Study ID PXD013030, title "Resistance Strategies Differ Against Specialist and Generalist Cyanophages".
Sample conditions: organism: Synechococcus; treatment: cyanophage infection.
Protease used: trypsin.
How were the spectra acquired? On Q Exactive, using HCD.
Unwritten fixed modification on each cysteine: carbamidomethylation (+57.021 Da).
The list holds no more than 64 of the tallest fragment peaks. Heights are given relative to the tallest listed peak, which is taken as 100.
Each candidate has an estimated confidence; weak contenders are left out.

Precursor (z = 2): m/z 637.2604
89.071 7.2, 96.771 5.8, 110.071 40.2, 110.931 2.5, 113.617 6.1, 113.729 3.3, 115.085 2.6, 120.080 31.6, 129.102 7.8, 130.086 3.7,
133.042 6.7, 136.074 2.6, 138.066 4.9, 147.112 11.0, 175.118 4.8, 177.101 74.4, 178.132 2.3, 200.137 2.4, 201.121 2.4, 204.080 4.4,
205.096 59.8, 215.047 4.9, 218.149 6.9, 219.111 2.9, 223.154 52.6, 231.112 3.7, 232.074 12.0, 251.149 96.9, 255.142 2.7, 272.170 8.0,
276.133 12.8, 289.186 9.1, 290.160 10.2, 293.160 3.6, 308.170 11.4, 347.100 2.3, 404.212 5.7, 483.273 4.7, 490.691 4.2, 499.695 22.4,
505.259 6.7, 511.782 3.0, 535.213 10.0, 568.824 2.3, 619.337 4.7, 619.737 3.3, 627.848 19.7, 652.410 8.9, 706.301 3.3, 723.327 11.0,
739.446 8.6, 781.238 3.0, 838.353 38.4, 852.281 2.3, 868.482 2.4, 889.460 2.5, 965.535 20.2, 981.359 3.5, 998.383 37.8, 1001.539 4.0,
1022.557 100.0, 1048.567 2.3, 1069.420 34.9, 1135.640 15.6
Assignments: 177.101: a2, 205.096: b2, 838.353: y7, 998.383: y8, 1069.420: y9, 120.080: imm F, 499.695: y8++, 276.133: b3, 232.074: int AC, 147.112: y1, 723.327: y6, 535.213: y9++, 289.186: y3, 129.102: y1-H2O, 218.149: y2, 133.042: imm C(cam), 505.259: y5, 404.212: y4, 204.080: int AC-CO, 490.691: y8-H2O++, 130.086: y1-NH3, 981.359: y8-NH3, 706.301: y6-NH3, 219.111: int FA, 201.121: y2-NH3, 200.137: y2-H2O, 347.100: int ACD
First choice: GFACDW(diox)TDAAK (90%)
Modifications: dioxidation on W6
Molecular formula: C54H76N14O20S
Calculated mass: 1272.5081 Da
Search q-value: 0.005
Order not shown by the fragments: G1-F2